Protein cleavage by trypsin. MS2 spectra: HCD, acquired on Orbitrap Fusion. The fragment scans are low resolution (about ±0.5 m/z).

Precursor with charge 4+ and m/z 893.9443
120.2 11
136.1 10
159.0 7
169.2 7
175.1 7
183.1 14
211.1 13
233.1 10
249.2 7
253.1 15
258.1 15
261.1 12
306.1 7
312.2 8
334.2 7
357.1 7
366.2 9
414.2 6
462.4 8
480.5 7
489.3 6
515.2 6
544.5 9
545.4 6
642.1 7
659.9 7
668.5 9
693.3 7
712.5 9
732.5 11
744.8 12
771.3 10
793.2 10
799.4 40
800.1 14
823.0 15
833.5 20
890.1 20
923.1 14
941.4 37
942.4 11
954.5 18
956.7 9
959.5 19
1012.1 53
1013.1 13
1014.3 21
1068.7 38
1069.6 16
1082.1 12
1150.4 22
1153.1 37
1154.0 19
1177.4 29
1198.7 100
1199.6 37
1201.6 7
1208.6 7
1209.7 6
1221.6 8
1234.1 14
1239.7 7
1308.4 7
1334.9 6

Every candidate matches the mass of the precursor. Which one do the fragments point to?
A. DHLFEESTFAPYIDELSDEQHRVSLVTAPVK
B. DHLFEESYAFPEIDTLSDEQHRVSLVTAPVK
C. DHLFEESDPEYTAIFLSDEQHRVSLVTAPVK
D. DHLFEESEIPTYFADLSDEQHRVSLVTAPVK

A - DHLFEESTFAPYIDELSDEQHRVSLVTAPVK.

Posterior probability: 0.99
Annotation: 120.2 imm. F, 136.1 imm. Y, 253.1 b2, 258.1 y5^2, 366.2 b3, 414.2 y4, 480.5 b8^2, 515.2 y5, 642.1 b5, 732.5 y13^2, 771.3 b6, 799.4 y21^3, 833.5 y15^2 or b14^2, 890.1 y16^2, 941.4 b8-18, 942.4 b8-18 iso1, 954.5 b16^2 or y17^2, 959.5 b8, 1012.1 y18^2, 1068.7 y19^2, 1150.4 y20^2, 1177.4 b10, 1198.7 y21^2, 1234.1 y22^2, 1334.9 y12